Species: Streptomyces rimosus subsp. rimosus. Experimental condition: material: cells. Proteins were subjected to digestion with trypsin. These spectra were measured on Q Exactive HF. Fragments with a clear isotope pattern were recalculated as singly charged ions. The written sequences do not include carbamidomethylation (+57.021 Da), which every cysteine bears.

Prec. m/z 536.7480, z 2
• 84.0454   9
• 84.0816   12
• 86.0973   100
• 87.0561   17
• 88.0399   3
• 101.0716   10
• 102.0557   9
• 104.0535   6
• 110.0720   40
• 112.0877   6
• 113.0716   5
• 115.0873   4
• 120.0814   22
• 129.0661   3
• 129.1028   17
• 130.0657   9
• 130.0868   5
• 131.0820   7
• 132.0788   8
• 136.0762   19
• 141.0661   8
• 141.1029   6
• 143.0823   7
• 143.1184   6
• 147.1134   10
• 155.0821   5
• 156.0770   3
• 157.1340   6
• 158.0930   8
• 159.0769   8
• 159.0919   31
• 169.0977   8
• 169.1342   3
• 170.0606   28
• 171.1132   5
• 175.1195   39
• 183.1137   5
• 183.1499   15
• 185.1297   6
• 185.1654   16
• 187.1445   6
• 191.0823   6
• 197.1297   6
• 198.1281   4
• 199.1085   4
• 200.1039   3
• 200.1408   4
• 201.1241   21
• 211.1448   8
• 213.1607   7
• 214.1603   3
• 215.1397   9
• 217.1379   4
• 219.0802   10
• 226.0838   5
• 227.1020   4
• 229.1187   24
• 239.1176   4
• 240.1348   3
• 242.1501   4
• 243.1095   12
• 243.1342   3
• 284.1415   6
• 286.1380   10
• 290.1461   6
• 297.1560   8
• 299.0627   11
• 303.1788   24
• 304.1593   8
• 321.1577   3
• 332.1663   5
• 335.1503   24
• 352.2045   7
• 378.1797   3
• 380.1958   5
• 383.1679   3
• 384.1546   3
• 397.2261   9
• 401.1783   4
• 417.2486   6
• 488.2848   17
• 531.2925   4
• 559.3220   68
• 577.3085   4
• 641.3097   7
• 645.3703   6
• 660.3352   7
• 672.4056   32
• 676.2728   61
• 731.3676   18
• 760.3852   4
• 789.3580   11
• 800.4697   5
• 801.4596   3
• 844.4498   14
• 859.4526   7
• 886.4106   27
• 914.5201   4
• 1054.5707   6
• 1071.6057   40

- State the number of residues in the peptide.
  The peptide has 8 residues.

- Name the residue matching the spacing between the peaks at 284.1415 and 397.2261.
  The distance between the peaks is 113.0846, which fits the residue mass of leucine or isoleucine (L/I), 113.0841.

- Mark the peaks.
  175.12: y1 +R, 335.15: y2 +C, 676.27: y5 +PED, 789.36: y6 +L, 886.41: y7 +P, 284.14: b2 +WP, 397.23: b3 +L, 158.09: y1-NH3, 84.05: imm E-H2O, 86.10: imm L/I, 88.04: imm D, 102.06: imm E, 112.09: imm R-NH3, 159.09: imm W

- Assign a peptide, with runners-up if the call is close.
  WPLPEDCR 0.99

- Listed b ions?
  b2 and b3.